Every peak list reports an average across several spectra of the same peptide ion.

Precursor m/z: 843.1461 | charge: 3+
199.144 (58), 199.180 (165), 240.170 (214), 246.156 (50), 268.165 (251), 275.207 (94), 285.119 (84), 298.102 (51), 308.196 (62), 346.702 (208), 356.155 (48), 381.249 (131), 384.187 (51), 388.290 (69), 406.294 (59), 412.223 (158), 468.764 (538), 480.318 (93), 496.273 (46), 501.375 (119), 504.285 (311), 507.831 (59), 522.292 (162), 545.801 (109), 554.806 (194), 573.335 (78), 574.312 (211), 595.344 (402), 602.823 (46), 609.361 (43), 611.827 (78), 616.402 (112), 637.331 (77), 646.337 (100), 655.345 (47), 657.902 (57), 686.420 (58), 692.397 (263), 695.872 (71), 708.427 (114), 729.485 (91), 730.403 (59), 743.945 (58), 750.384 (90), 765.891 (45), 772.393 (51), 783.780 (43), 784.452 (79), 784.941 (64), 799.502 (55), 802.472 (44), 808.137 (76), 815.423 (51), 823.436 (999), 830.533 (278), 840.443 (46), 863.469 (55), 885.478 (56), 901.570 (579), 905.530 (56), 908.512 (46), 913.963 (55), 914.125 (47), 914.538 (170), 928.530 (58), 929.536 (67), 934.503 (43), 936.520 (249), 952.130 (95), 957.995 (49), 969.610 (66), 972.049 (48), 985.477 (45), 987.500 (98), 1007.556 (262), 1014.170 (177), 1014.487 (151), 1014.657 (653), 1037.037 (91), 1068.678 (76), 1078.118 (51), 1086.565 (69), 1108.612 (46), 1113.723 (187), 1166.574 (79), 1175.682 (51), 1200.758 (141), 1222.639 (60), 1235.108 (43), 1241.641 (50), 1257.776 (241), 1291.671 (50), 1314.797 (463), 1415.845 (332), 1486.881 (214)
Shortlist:
- M[+57.0215]ALIVDPMLATGGSVIATIDLLKK: highly likely
- [+57.0215]-MALIVDPMLATGGSVIATIDLLKK: less likely
These differ only in where the modification sits.
Modifications: carbamidomethylation on M1
Theoretical neutral mass: 2526.4165 Da
From protein: Uracil phosphoribosyltransferase (upp, P0A8F0)
Taxon: Escherichia coli
Peaks accounted for (first sequence):
y2 275.207
y3 388.290
y4 501.375
y9^2+ 507.831
y5 616.402
y13^2+ 657.902
y14^2+ 708.427
y6 729.485
y15^2+ 743.945
y7 830.533
y8 901.570
y18-H2O^2+ 905.530
y18^2+ 914.538
y19^2+ 972.049
y9 1014.657
y21^2+ 1078.118
y10 1113.723
y11 1200.758
y12 1257.776
y13 1314.797
y14 1415.845
y15 1486.881

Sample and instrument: Sample from Escherichia coli. Fragmentation: HCD.